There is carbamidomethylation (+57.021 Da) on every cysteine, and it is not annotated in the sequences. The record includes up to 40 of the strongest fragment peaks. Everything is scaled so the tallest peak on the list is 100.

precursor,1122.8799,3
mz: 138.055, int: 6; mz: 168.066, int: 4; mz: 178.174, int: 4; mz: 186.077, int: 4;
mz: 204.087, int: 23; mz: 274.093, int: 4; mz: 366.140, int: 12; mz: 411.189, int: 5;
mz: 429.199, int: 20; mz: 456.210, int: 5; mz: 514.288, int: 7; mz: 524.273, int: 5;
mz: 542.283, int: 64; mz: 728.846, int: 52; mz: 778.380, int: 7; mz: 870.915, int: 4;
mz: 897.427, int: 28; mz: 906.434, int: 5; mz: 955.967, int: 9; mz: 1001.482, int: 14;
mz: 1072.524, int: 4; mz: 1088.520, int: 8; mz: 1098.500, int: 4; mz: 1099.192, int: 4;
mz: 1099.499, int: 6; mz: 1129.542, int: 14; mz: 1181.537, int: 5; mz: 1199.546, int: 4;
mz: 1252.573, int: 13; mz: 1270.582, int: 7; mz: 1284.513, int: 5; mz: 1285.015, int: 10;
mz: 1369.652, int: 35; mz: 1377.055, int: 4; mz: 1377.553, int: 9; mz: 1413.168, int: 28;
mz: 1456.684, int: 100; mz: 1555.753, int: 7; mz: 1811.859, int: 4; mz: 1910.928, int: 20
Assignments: 1001.482 is y9 | 1072.524 is y10 | 1129.542 is y11 | 1456.684 is y14 | 728.846 is y14++ | 1555.753 is y15 | 778.380 is y15++ | 1413.168 is y28++ | 429.199 is b4 | 542.283 is b5 | 1811.859 is b18 | 1910.928 is b19 | 411.189 is b4-H2O | 524.273 is b5-H2O | 514.288 is a5 | 456.210 is internal PTEGA
Rank 1: EEAVIPPATDTGETVETAVPTEGAPVEEAEAEK
Estimated confidence: low, 60%

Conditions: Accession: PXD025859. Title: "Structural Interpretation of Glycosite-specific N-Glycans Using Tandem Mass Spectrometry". Sample details: organism: Mus musculus; material: brain; treatment: untreated; extract: MAX glycopeptide enrichment. The enzyme used for digestion was trypsin. Peptides were fragmented with HCD and the spectra were recorded on Orbitrap Fusion Lumos.